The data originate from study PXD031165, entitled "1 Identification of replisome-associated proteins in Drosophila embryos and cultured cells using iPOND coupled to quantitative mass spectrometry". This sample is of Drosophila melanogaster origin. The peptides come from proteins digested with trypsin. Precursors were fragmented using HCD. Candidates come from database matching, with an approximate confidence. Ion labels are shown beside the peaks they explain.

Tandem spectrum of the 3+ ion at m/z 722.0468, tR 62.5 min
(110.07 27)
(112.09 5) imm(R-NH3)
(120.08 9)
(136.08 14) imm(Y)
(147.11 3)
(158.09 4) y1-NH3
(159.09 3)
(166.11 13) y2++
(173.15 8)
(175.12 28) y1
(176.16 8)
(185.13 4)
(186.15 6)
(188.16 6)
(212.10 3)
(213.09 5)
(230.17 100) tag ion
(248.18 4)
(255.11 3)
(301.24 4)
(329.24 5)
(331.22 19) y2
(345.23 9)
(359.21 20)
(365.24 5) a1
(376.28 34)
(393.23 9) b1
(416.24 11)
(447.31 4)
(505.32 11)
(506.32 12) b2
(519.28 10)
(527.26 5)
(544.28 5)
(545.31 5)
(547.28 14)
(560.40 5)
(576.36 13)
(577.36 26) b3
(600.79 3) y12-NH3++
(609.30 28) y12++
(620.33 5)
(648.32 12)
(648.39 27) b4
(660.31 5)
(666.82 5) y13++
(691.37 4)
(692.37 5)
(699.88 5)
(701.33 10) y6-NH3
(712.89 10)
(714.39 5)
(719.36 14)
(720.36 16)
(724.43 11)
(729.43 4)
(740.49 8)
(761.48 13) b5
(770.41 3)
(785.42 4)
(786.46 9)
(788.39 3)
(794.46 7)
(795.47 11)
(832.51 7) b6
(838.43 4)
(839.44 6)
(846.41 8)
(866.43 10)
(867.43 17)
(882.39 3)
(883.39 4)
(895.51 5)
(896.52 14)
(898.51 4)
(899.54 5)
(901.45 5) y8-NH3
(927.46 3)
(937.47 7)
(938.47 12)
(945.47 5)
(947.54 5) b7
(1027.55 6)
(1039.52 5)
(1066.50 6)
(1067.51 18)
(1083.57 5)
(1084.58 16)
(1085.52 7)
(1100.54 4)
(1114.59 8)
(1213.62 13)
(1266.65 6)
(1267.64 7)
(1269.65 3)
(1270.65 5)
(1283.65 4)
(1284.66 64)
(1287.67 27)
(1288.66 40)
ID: (tmt)-YLAALADGGGQSIGTNDRR [0.99]
Calculated mass: 2163.1235 Da; Precursor mass error: -2.3 ppm; Matched intensity: 31%; Bond coverage: 9 of 18; Precursor neutral mass: 2163.119 Da; Stretches of unproven order: G8-D17